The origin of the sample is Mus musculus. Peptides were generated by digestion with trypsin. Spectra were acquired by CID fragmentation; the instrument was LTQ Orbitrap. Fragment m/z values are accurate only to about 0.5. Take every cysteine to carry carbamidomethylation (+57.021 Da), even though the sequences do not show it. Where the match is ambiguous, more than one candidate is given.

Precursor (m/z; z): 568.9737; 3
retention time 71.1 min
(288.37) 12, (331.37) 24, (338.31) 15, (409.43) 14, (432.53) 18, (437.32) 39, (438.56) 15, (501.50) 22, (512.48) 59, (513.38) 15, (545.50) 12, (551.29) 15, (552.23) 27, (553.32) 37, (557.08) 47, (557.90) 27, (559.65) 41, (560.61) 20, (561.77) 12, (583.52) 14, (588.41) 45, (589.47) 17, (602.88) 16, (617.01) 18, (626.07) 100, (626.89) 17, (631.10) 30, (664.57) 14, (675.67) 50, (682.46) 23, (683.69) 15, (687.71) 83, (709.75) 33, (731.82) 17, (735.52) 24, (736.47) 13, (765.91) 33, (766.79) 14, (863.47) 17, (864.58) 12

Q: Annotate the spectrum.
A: y2 at 288.37; y4 at 501.50; y5 at 588.41; y6 at 735.52; y7 at 863.47; y7++ at 432.53; y8++ at 512.48; y10++ at 626.07; y11++ at 675.67; y12++ at 731.82; b5 at 583.52; b6 at 682.46; b9++ at 559.65; b10++ at 602.88; b12++ at 709.75; b13++ at 765.91; y10-H2O++ at 617.01; b3-H2O at 338.31; b4-H2O at 437.32; y5 13C at 589.47; y6 13C at 736.47

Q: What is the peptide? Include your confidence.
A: ELLVQVCQFSNVLR
How sure: 99%

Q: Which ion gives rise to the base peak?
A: m/z 626.07 represents y10++, namely the last 10 residues (QVCQFSNVLR), charge 2+.

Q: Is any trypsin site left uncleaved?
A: No missed sites.